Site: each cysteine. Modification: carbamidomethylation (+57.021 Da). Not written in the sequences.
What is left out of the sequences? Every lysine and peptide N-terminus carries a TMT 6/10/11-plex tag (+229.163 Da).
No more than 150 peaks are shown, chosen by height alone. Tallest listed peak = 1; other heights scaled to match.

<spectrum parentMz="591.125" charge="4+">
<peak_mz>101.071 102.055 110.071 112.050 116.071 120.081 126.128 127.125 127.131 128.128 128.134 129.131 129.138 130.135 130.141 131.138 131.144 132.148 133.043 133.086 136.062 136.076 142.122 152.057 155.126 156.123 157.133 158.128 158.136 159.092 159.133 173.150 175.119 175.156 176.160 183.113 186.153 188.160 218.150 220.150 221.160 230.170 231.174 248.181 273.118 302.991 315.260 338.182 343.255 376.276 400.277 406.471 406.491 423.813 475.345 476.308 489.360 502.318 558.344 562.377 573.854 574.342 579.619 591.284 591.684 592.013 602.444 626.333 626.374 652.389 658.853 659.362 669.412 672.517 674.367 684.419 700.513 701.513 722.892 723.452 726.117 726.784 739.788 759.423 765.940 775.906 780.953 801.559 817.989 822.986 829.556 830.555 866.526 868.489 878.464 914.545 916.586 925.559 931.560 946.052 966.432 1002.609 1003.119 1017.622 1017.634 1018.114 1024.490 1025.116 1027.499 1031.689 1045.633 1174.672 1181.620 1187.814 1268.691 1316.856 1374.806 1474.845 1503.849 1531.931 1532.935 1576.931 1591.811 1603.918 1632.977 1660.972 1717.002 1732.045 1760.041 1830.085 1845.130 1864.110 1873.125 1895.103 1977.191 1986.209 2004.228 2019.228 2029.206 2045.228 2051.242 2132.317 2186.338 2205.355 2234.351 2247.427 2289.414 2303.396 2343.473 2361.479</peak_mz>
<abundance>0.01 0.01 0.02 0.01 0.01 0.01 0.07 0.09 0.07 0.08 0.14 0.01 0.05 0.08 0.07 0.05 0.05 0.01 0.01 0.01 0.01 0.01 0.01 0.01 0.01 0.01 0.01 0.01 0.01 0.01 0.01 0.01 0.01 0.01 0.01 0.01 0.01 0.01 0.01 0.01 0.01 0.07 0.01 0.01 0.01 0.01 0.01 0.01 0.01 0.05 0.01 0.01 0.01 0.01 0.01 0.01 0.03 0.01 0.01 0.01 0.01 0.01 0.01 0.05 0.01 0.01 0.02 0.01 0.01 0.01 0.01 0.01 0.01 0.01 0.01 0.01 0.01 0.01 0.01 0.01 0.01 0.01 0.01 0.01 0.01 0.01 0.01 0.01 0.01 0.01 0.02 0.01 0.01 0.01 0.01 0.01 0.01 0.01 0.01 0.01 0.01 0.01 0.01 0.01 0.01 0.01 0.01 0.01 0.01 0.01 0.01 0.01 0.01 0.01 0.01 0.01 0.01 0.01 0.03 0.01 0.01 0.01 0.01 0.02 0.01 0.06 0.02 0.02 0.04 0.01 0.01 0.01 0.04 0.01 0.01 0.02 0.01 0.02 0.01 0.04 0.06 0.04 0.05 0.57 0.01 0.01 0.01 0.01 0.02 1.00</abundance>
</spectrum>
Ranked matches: {"LKESEEKEVLLK": "fairly high"}
Modified residues: only the fixed ones; Monoisotopic mass: 2360.4702 Da; Share of listed intensity explained: 65%; Bond coverage: 11 of 11; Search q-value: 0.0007; From protein: Serine/threonine-protein phosphatase 4 regulatory subunit 3A (PPP4R3A, Q6IN85); Position in protein: 722-733; Species: Homo sapiens; Stretches of unproven order: none
Ions assigned: 102.055 imm E, 126.128 tag reporter, 127.125 tag reporter, 127.131 tag reporter, 128.128 tag reporter, 128.134 tag reporter, 129.131 tag reporter, 129.138 tag reporter, 130.135 tag reporter, 130.141 tag reporter, 131.138 tag reporter, 131.144 tag reporter, 132.148 tag reporter isotope, 230.170 tag ion, 231.174 tag ion isotope, 315.260 a1, 343.255 b1, 376.276 y1, 489.360 y2, 602.444 y3, 672.517 a2, 700.513 b2, 701.513 y4, 723.452 y8++, 801.559 a3, 829.556 b3, 830.555 b3 isotope, 916.586 b4, 1017.634 a5, 1045.633 b5, 1174.672 b6, 1187.814 y6, 1316.856 y7, 1531.931 b7, 1532.935 y9, 1632.977 a8, 1660.972 b8, 1732.045 a9, 1760.041 b9, 1845.130 a10, 1873.125 b10, 1986.209 b11, 2019.228 y11, 2361.479 precursor

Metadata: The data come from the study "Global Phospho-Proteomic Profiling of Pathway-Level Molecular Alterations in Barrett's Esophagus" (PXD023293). The sample analysed here came from Homo sapiens. Sample details: material: esophageal biopsy; multiplexed: Barrett's esophagus, paired adjacent normal and non-Barrett's control biopsies. The peptides result from digestion with trypsin. Instrument | Q Exactive HF-X. Where isotope peaks gave a fragment's charge, it was converted to its singly charged m/z.